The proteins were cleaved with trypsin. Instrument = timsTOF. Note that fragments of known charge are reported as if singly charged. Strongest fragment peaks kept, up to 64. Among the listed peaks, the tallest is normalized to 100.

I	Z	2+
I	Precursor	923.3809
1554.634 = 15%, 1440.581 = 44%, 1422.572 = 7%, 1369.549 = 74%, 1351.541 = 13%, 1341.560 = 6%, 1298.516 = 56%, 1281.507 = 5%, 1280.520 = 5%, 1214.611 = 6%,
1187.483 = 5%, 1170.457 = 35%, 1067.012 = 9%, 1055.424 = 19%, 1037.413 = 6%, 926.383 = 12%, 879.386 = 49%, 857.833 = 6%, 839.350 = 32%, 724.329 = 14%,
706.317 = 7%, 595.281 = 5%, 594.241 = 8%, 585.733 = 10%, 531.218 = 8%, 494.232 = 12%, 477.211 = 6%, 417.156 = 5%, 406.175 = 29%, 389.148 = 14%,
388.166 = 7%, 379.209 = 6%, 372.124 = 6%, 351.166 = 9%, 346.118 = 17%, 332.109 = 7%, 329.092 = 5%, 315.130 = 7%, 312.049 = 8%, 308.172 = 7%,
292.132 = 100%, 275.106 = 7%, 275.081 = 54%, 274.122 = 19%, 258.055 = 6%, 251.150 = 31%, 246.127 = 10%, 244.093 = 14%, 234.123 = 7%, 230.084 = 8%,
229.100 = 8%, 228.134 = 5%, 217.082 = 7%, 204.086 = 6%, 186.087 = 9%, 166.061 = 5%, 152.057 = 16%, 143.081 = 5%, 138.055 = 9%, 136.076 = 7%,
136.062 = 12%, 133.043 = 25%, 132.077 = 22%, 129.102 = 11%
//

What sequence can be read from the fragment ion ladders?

The precursor at m/z 923.3809, charge 2+, has a neutral mass of 1844.747 Da.

Here is the y series, read from the C-terminus and starting from water plus a proton (19.018):
y2 292.132: +273.114 = possibly C(+57.02) + L/I, or S + W
y3 406.175: +114.043 = N
y4 477.211: +71.036 = A
MH+ minus the last y ion: 1368.54 = a gap (residues unknown)

b series | from N-terminus | start H+ (1.007):
b2 251.150: +250.143 = possibly H + L/I
b3 308.172: +57.022 = G
b4 379.209: +71.037 = A
b5 494.232: +115.023 = D
b6 595.281: +101.049 = T
b7 724.329: +129.048 = E
b8 839.350: +115.021 = D
b9 926.383: +87.033 = S
b10 1055.424: +129.041 = E
b11 1170.457: +115.033 = D
b12 1298.516: +128.059 = Q
b13 1369.549: +71.033 = A
b14 1440.581: +71.032 = A
b15 1554.634: +114.053 = N
The last b ion falls 273.11 short of MH+ minus water, which corresponds to possibly C(+57.02) + L/I, or S + W

Putting the steps together: (250.143 Da)GADTEDSEDQAAN(273.114 Da). This is not a full sequence.

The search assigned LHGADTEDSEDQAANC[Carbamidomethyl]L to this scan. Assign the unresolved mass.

250.143 = LH (calculated 250.143)
273.114 = C[Carbamidomethyl]L (calculated 273.115)
The peptide's calculated mass is 1844.748 Da.

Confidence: 99%
Ions assigned:
- 292.132: y2
- 406.175: y3
- 477.211: y4
- 251.150: b2
- 308.172: b3
- 379.209: b4
- 494.232: b5
- 595.281: b6
- 724.329: b7
- 839.350: b8
- 926.383: b9
- 1055.424: b10
- 1170.457: b11
- 585.733: b11^2
- 1298.516: b12
- 1369.549: b13
- 1440.581: b14
- 1554.634: b15
- 857.833: b16^2
- 274.122: y2-H2O
- 388.166: y3-H2O
- 389.148: y3-NH3
- 531.218: y5-NH3
- 706.317: b7-H2O
- 1037.413: b10-H2O
- 1280.520: b12-H2O
- 1351.541: b13-H2O
- 1422.572: b14-H2O
- 1341.560: a13
- 143.081: int AA
- 186.087: int AN
- 217.082: int DT
- 244.093: int DQ
- 275.081: int NC[Carbamidomethyl]
- 315.130: int DQA
- 332.109: int EDS
- 346.118: int ANC[Carbamidomethyl]
- 417.156: int AANC[Carbamidomethyl]
- 133.043: Imm-C(cam)